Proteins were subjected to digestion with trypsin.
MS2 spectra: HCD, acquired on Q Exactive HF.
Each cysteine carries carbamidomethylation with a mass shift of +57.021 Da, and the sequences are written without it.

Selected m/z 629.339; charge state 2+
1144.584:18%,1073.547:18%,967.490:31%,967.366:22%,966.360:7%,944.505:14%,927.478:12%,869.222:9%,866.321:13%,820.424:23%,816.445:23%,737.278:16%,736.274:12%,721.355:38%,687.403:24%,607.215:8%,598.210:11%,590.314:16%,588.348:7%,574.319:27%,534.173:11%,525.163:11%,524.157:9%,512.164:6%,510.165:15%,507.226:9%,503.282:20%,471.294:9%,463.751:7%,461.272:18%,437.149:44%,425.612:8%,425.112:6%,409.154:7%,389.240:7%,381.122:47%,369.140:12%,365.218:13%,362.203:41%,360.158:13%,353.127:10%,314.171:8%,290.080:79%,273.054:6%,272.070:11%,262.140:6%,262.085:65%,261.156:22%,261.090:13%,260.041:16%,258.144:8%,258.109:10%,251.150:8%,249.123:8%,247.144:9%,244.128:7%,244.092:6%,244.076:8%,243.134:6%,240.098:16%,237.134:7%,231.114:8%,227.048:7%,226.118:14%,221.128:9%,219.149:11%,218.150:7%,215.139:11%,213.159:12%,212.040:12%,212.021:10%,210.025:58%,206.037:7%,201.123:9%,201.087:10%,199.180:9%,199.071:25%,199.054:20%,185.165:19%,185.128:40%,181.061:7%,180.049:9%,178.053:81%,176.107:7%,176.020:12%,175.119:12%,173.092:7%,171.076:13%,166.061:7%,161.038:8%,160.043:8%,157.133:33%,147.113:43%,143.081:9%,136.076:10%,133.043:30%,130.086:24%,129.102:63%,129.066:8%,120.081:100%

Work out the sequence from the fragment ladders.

A neutral mass of 1256.663 Da follows from the precursor at m/z 629.339 with charge 2+.

y series | from C-terminus | start H2O + H+ (19.018):
y1 147.113: +128.095 = K
y3 389.240: +242.127 = possibly E + L/I, or K + N (order not shown)
y4 503.282: +114.042 = N
y5 574.319: +71.037 = A
y6 687.403: +113.084 = L/I
y7 816.445: +129.042 = E
y8 944.505: +128.060 = Q
y9 1073.547: +129.042 = E
y10 1144.584: +71.037 = A
Gap from the last y ion to MH+: 113.09 = L/I

The b series is read from the N-terminus and starts from a proton (1.007):
b2 185.128: +184.121 = possibly A + L/I (order not shown)
b3 314.171: +129.043 = E

Combined: LAEQELAN[gap 242.127]K. These steps give only the mass of each gap. L is written for L/I.

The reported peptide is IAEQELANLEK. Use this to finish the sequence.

242.127 Da is LE, whose residues add up to 242.127.
The peptide's calculated mass is 1256.661 Da.

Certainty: secure
Peak assignments:
- y1-H2O, 129.102
- y1, 147.113
- b2, 185.128
- a2, 157.133
- y5, 574.319
- y1-NH3, 130.086
- y6, 687.403
- y7, 816.445
- y4, 503.282
- y10, 1144.584
- y9, 1073.547
- y8, 944.505
- y8-NH3, 927.478
- b3, 314.171
- y2-H2O, 258.144
- y3, 389.240
- y8-H2O 2+, 463.751
Looks chimeric with: CEFVMEVTNK (2+), giving y2 261.156, b2 290.080, y3 362.203, b3 437.149, y4 461.272, y5 590.314, y6 721.355, y7 820.424, y8 967.490